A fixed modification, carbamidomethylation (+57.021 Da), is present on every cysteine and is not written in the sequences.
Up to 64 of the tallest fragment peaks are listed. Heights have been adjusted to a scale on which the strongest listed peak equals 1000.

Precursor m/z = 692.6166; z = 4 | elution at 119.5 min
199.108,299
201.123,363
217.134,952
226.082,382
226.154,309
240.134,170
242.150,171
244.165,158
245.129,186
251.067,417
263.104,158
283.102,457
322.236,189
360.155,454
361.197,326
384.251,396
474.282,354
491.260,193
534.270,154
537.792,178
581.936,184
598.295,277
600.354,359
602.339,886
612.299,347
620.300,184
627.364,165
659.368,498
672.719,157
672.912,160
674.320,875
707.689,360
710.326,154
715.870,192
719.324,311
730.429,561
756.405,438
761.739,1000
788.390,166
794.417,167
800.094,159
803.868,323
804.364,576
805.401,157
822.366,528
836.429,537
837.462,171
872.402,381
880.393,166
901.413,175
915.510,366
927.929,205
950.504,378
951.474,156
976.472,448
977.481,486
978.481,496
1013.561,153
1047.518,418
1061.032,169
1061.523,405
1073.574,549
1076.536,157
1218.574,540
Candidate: ALGQN(deam)PTNAEVLKVLGNPKSDEMNVK
Reliability: unlikely, 30%
Next best: ALGQNPTNAEVLKVLGNPKSDEMNVK isolated at M+1 (unlikely, 25%); ALGQNPTN(deam)AEVLKVLGNPKSDEMNVK (unlikely, 15%); ALGQ(deam)NPTNAEVLKVLGNPKSDEMNVK (unlikely, 15%)
From protein: Myosin light polypeptide 6 (MYL6, P60660); Protein positions: 38-63
Interpreted peaks for the leading candidate: 242.150 b(3), 491.260 y(4), 620.300 y(5), 715.870 y(13)(2+), 761.739 y(21)(3+), 800.094 y(22)(3+), 804.364 y(7)-18, 822.366 y(7), 950.504 y(17)(2+), 1047.518 y(9), 1218.574 y(11)

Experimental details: Taxon: Homo sapiens. Sample details: material: colon mucosa biopsy; clinical group: rheumatoid arthritis, gastrointestinal healthy; method: label-free LC-MS/MS, Q Exactive Plus, positive DDA. For digestion, trypsin was used. Spectra were acquired by HCD fragmentation.